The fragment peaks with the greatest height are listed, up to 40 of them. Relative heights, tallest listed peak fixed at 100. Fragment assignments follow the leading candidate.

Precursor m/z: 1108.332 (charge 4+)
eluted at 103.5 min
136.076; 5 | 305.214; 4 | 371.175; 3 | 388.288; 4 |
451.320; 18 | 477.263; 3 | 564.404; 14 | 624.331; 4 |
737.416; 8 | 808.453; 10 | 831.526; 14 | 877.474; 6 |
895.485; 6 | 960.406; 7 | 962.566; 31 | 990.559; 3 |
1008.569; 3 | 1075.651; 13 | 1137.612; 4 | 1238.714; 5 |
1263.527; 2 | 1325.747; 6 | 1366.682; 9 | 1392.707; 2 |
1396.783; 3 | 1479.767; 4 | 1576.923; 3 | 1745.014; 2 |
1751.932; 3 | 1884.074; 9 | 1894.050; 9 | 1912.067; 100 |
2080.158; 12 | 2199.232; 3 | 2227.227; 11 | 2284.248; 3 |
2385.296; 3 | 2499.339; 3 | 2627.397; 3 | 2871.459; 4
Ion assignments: 451.320 = y1; 564.404 = y2; 831.526 = y5; 962.566 = y6; 1075.651 = y7; 1238.714 = y8; 1325.747 = y9; 1396.783 = y10; 477.263 = b2; 624.331 = b3; 737.416 = b4; 808.453 = b5; 895.485 = b6; 1008.569 = b7; 1137.612 = b8; 1366.682 = b10; 1479.767 = b11; 1912.067 = b12; 2080.158 = b14; 2227.227 = b15; 2284.248 = b16; 2385.296 = b17; 2499.339 = b18; 2627.397 = b19; 2871.459 = b21; 877.474 = b6-H2O; 990.559 = b7-H2O; 1894.050 = b12-H2O; 1884.074 = a12; 2199.232 = a15; 136.076 = immonium Y; 305.214 = whole tag
Plausible peptides:
1. (tmtpro)-GDFLASLENDIK(tmtpro)PAFGTNQEDYASYIMN(-nh3)GIIK(tmtpro) (0.70)
2. something else (0.30)
Neutral mass: 4429.299 Da

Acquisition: This sample is of Rattus norvegicus origin. Experimental condition: material: hippocampus; time: aged (70 weeks old at start); tmt mix: ethanol gavage and water gavage rats; fraction: 9. Digestion enzyme: trypsin. Note that the instrument was Q Exactive HF.